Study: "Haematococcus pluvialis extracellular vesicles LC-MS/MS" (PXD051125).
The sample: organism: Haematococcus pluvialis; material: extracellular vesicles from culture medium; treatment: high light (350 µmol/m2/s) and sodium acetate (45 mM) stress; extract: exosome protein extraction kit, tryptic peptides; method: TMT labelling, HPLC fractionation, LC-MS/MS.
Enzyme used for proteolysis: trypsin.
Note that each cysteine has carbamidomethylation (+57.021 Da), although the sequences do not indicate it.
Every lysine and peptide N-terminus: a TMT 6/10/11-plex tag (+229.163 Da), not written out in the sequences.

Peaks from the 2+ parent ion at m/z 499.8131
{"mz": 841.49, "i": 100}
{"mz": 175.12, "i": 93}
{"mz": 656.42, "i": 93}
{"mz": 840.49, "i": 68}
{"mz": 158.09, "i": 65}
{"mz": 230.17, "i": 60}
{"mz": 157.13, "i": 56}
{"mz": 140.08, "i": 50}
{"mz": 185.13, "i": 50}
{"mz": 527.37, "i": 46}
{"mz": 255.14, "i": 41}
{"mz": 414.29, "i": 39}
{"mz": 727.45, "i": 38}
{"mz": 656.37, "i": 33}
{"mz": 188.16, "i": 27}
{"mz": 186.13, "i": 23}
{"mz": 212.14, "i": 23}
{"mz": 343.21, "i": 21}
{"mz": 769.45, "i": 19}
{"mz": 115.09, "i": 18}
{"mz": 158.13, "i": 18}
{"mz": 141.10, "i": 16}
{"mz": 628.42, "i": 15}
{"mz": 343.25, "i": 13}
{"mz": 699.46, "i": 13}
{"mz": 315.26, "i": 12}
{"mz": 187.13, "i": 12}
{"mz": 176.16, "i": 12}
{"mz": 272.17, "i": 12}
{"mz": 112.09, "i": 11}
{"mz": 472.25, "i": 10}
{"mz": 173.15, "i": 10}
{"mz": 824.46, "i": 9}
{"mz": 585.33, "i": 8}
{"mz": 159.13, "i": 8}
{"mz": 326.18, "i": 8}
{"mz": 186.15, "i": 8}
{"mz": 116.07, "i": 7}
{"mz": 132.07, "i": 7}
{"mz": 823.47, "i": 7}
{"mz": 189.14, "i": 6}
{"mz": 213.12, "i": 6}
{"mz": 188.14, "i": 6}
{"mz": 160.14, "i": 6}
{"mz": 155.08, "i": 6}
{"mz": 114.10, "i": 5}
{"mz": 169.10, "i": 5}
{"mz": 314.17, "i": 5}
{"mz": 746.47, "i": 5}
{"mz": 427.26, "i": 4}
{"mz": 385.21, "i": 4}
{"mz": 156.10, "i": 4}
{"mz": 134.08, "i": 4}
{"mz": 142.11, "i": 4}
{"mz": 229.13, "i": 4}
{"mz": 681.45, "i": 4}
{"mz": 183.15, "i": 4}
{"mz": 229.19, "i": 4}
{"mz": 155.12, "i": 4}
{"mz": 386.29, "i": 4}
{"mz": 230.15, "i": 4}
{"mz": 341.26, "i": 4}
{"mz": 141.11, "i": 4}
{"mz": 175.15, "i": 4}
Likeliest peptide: LALEAPR
Probability: 98%
Competing matches: none close
Formula: C42[13C]4H80N11[15N]O12 | Precursor mass error: -0.7 ppm | Explained intensity: 62% | Cleavages seen: 6 of 6 | Residues whose order the peaks leave open: none
Fragment matches: 112.09 Imm-R-NH3 | 141.10 AP-CO internal | 142.11 AP-CO internal isotope | 157.13 AL-CO internal | 158.09 y1-NH3+ | 158.13 AL-CO internal isotope | 169.10 AP internal | 175.12 y1+ | 185.13 AL internal | 230.17 tag ion | 255.14 y2-NH3+ | 272.17 y2+ | 314.17 ALE internal | 315.26 a1+ | 326.18 y3-NH3+ | 343.21 y3+ | 343.25 b1+ | 385.21 ALEA internal | 386.29 a2+ | 414.29 b2+ | 472.25 y4+ | 527.37 b3+ | 585.33 y5+ | 628.42 a4+ | 656.37 y6+ | 656.42 b4+ | 699.46 a5+ | 727.45 b5+